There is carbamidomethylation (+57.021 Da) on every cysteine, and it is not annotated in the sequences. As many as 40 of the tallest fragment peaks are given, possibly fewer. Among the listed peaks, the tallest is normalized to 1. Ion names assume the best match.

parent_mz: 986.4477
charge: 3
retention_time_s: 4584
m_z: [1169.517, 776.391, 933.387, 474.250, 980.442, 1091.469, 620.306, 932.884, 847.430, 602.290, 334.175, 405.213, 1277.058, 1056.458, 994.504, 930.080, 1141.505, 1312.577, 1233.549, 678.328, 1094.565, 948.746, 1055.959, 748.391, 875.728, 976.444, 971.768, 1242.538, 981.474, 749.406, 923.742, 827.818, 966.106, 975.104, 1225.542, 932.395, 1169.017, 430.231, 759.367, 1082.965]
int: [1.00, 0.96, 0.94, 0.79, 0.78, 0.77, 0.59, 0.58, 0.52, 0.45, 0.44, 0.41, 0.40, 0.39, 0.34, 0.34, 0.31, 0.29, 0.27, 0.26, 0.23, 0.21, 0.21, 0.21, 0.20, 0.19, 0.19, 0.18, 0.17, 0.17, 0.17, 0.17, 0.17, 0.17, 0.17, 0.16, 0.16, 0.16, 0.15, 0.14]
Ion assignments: [(334.18, "b3"), (405.21, "b4"), (474.25, "y4"), (602.29, "b6-H2O"), (620.31, "b6"), (678.33, "internal-PISGWH"), (748.39, "a8"), (759.37, "b8-NH3"), (776.39, "b8"), (827.82, "y14(2+)"), (847.43, "b9"), (932.88, "y16(2+)"), (933.39, "y16(2+)+i"), (948.75, "y26(3+)"), (980.44, "precursor-H2O(3+)"), (994.50, "b10"), (1055.96, "y18(2+)"), (1056.46, "y18(2+)+i"), (1082.97, "y19-NH3(2+)"), (1091.47, "y19(2+)"), (1169.02, "b22-H2O(2+)"), (1169.52, "y21(2+)"), (1233.55, "y22(2+)"), (1242.54, "b23(2+)"), (1277.06, "y23(2+)"), (1312.58, "y24(2+)")]
Proposed sequence: IGYASQGVAFVPISGWHGDNM[Oxidation]IEPTEK plus a calcium ion in place of two protons (+37.947 Da), site not determined
Match probability: 0.35
Alternative assignments: none in contention
Measured neutral mass: 2956.321 Da

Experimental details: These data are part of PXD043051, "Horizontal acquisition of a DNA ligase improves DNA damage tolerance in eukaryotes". Taxon: Adineta vaga. Experimental condition: material: whole animal soluble protein extract. Digestion enzyme: trypsin. The instrument was timsTOF Pro.